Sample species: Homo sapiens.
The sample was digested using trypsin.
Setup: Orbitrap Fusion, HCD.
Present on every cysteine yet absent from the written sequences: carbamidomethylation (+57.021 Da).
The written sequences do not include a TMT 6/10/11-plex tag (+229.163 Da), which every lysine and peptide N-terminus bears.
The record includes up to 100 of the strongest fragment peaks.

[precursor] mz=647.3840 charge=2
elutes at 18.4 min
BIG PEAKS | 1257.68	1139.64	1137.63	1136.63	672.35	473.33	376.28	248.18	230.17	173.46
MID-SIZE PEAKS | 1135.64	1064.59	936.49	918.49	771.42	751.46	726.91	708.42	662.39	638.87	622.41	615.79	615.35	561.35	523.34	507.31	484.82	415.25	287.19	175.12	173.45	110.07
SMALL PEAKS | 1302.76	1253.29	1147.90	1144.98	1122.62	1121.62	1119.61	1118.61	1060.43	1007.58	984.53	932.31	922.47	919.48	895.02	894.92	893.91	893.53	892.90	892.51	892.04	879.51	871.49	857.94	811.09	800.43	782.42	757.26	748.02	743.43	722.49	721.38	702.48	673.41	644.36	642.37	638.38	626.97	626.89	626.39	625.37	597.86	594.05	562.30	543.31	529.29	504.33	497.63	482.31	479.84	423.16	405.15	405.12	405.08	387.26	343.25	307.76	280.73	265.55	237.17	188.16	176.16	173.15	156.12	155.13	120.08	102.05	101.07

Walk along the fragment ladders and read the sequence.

The neutral mass is 1292.753 Da for the 2+ precursor at m/z 647.3840.

From a start of water plus a proton (19.018), the y ions read from the C-terminal end:
y1 376.28: +357.26 = K(+229.16)
y2 523.34: +147.06 = F
y3 622.41: +99.07 = V
y4 751.46: +129.05 = a mass that would fit E
y5 879.51: +128.05 = Q
y6 1007.58: +128.07 = Q
Difference between MH+ and the last y ion: 286.18 = G with the terminal +229.16

b series, N-terminal residue first, counted from a proton (1.007):
b1 287.19: +286.18 = G with the terminal +229.16
b2 415.25: +128.06 = Q
b3 543.31: +128.06 = Q
b4 672.35: +129.04 = a mass that would fit E
b5 771.42: +99.07 = V
b6 918.49: +147.07 = F
MH+ minus water minus the last b ion: 357.26 = K(+229.16)

From these steps alone: GQQ[129.04 Da]VFK.

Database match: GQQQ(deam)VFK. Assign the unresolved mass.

129.04 Da is Q(deam), whose residues add up to 129.043.
The peptide's calculated mass is 1292.749 Da.

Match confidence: firm, 99%
Interpreted peaks:
230.17: cleaved tag
376.28: y1
672.35: b4
638.87: precursor-NH3++
622.41: y3
771.42: b5
523.34: y2
751.46: y4
287.19: b1
415.25: b2
918.49: b6
543.31: b3
879.51: y5
743.43: a5
638.38: precursor-H2O++
1007.58: y6
644.36: a4
101.07: Imm-Q
387.26: a2
120.08: Imm-F